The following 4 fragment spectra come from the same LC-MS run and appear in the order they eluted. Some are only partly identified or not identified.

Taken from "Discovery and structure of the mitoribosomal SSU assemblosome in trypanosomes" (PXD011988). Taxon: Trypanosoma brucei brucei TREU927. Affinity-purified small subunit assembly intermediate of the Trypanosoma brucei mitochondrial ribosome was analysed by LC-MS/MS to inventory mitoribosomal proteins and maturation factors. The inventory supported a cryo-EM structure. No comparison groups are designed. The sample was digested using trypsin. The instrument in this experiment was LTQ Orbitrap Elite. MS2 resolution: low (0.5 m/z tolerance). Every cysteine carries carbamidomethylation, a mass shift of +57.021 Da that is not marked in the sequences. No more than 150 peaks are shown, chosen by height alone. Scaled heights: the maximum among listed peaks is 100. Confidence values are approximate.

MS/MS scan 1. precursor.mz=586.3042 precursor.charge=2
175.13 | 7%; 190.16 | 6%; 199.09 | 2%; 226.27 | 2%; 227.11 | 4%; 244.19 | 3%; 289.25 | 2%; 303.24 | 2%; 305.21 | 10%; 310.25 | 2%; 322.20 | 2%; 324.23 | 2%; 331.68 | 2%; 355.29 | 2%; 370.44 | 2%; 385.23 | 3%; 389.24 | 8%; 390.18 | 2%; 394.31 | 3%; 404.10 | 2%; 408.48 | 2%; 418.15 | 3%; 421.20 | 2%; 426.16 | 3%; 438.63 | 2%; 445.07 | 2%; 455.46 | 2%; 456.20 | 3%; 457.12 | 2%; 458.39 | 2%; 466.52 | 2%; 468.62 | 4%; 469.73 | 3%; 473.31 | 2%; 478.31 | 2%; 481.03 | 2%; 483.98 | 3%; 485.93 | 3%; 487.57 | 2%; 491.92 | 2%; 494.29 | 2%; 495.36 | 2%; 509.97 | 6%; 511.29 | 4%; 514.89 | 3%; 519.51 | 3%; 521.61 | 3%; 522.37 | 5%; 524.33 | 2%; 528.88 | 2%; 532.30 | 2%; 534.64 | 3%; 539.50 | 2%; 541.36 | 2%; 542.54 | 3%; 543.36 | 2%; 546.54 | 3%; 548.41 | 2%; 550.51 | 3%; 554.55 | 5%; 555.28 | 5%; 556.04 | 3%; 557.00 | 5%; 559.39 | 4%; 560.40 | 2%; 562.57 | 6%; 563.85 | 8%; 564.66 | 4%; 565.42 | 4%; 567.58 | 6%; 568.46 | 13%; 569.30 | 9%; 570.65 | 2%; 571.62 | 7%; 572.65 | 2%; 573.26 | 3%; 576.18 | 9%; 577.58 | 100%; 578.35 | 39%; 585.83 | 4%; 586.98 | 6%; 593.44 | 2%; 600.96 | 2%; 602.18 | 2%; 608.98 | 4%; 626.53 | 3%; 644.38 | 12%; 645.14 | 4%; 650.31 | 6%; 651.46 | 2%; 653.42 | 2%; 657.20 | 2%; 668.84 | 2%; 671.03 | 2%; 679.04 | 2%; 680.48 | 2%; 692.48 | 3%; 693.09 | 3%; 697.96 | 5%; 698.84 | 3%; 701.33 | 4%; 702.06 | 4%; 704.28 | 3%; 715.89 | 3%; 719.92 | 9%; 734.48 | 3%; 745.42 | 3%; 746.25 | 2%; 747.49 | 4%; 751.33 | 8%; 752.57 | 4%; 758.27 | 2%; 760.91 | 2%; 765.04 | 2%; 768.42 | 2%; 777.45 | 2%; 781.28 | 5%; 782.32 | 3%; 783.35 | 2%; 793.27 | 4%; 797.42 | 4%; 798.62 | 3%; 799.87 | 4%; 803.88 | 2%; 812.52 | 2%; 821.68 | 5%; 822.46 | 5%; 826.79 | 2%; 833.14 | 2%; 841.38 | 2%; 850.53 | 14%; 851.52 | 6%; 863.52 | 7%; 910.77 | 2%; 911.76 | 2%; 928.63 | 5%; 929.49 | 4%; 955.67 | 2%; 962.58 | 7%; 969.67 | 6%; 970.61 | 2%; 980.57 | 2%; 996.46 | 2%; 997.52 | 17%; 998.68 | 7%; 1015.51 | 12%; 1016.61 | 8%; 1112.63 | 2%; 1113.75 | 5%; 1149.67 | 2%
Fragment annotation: none made
Peptide candidates: no peptide assigned

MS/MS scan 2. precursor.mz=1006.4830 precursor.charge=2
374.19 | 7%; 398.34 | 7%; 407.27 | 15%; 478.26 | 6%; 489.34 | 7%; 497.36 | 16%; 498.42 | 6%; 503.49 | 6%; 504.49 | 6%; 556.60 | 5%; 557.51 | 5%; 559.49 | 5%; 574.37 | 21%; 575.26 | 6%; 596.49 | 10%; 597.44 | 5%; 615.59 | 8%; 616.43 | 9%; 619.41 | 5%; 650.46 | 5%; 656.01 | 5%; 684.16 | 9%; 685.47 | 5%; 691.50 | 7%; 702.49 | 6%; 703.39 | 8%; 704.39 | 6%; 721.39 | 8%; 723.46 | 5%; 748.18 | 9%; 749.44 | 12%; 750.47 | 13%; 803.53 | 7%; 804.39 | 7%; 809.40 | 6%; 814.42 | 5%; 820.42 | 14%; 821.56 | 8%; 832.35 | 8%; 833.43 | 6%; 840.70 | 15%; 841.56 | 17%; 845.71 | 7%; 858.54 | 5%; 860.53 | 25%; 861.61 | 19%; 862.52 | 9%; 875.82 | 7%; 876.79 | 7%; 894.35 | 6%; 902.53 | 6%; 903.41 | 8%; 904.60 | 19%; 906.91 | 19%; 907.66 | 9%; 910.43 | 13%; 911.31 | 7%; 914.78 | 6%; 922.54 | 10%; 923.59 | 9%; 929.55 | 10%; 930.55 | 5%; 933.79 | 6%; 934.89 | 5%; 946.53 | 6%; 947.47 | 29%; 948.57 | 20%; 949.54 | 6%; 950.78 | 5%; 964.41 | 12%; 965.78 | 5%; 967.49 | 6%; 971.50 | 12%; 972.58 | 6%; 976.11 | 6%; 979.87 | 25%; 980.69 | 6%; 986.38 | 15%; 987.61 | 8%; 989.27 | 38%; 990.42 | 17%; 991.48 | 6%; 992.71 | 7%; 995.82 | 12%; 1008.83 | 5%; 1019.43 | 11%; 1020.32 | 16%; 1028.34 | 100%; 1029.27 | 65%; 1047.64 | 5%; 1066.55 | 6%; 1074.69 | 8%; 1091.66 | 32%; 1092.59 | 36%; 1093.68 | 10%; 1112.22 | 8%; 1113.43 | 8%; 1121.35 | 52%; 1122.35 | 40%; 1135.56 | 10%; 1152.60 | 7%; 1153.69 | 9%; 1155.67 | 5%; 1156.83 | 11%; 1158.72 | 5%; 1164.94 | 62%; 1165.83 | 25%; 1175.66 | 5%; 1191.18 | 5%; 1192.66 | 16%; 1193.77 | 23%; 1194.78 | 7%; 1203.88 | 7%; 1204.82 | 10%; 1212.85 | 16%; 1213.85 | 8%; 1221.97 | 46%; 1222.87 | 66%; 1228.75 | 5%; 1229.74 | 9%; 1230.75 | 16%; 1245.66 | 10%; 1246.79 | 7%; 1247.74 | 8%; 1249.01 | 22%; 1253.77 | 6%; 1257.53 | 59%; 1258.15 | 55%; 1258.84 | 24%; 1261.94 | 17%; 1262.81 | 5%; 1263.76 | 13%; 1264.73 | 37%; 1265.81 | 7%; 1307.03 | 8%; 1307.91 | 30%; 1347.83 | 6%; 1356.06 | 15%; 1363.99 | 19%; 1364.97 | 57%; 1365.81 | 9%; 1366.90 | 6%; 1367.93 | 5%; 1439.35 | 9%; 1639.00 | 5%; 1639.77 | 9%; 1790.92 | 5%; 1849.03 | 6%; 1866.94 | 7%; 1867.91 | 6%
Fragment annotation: 374.19 (y3 +QVK); 574.37 (y5 +AE); 702.49 (y6 +Q); 803.53 (y7 +T); 860.53 (y8 +G); 947.47 (y9 +S); 1091.66 (y11 +SG); 1192.66 (y12 +T); 1263.76 (y13 +A); 650.46 (b5); 749.44 (b6 +V); 820.42 (b7 +A); 1152.60 (b11); 685.47 (y6-NH3); 929.55 (y9-H2O); 1175.66 (y12-NH3); 1245.66 (y13-H2O); 903.41 (b8-H2O); 1047.64 (b10-H2O); 1849.03 (b18-NH3); 721.39 (a6); 575.26 (y5 iso1); 821.56 (b7 iso1); 948.57 (y9 iso1)
Peptide candidates: {"FLEEMVATSGSGTQAEQVK": 0.90}
Protein's organism: Trypanosoma brucei

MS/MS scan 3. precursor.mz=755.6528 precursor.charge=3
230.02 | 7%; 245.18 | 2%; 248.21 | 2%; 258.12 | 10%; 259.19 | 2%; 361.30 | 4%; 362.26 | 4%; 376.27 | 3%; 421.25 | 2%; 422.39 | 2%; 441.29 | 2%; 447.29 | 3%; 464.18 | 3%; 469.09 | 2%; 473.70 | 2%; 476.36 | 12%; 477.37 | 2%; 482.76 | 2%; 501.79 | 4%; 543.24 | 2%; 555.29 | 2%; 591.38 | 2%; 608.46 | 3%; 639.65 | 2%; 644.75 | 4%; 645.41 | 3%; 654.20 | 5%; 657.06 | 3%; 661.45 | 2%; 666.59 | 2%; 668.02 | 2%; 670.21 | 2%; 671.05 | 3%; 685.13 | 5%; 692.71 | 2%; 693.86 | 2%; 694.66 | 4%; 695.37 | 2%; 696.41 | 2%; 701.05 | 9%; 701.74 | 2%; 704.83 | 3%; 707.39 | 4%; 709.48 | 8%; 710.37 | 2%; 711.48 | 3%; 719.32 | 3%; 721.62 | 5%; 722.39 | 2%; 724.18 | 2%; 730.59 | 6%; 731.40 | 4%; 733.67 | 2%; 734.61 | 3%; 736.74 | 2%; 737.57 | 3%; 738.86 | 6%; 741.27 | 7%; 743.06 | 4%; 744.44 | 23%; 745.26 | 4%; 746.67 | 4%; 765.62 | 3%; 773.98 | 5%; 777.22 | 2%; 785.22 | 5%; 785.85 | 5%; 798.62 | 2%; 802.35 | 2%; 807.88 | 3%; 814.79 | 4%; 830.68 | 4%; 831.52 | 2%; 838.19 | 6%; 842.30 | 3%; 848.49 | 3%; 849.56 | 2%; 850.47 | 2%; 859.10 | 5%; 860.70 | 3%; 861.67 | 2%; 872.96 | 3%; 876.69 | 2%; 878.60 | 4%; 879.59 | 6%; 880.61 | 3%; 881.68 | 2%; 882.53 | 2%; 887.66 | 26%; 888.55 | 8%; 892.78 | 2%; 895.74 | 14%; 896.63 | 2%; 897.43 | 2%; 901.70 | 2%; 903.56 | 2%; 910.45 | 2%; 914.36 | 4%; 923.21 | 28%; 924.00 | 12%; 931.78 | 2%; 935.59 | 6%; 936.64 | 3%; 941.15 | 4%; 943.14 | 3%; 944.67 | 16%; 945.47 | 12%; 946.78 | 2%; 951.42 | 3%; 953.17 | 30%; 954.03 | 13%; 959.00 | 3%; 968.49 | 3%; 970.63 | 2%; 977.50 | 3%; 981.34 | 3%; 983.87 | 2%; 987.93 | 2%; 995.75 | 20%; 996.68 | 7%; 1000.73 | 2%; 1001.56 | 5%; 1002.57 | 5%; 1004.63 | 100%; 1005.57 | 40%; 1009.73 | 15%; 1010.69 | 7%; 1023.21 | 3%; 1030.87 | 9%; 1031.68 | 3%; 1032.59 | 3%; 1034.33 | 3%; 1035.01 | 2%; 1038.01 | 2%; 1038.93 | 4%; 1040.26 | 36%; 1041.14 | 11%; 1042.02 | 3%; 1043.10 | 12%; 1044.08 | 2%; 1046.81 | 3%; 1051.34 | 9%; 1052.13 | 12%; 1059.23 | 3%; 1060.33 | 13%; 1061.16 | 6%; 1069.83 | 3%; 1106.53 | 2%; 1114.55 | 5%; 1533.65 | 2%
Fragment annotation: none made
Peptide candidates: no reliable match

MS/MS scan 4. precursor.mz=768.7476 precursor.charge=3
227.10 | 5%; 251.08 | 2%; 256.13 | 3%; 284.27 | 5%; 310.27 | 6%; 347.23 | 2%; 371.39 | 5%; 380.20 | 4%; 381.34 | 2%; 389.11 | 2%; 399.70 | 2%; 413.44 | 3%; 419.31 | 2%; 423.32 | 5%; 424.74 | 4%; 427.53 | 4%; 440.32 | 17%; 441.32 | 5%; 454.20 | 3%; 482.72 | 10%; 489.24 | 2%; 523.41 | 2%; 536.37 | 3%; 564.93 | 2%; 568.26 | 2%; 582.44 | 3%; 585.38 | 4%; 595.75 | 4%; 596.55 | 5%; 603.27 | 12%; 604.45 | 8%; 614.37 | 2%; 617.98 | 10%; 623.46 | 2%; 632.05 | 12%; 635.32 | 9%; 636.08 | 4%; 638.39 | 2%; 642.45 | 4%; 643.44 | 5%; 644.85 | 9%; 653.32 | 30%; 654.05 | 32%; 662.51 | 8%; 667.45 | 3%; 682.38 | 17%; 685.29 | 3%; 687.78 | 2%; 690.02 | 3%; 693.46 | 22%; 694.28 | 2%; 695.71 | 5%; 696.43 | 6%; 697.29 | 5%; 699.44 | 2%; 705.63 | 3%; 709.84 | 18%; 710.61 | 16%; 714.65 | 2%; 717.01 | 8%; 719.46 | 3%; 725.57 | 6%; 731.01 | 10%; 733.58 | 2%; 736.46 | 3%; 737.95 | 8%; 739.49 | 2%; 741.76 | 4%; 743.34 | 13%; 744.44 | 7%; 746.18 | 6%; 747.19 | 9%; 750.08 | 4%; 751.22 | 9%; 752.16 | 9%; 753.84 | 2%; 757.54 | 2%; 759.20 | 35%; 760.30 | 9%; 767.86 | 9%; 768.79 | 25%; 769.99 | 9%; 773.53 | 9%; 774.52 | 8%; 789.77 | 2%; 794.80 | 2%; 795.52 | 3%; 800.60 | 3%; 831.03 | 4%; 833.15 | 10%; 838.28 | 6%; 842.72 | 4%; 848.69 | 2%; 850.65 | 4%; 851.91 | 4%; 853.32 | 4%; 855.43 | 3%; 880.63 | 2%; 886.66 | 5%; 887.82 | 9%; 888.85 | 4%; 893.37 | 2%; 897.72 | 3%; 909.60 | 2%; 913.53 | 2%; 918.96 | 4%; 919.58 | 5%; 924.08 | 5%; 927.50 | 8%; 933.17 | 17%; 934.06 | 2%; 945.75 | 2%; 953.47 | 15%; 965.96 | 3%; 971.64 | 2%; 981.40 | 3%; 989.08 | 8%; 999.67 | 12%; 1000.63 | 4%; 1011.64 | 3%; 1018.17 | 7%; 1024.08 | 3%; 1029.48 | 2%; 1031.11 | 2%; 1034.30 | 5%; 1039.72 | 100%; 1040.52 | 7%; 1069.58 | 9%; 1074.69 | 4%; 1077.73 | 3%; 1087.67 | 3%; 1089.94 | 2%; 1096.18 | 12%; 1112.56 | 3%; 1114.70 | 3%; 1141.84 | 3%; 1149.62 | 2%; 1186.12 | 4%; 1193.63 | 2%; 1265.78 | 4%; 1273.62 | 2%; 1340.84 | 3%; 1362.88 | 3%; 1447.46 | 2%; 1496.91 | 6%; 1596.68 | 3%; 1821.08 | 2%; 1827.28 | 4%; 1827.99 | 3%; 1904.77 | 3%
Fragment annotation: none made
Peptide candidates: none found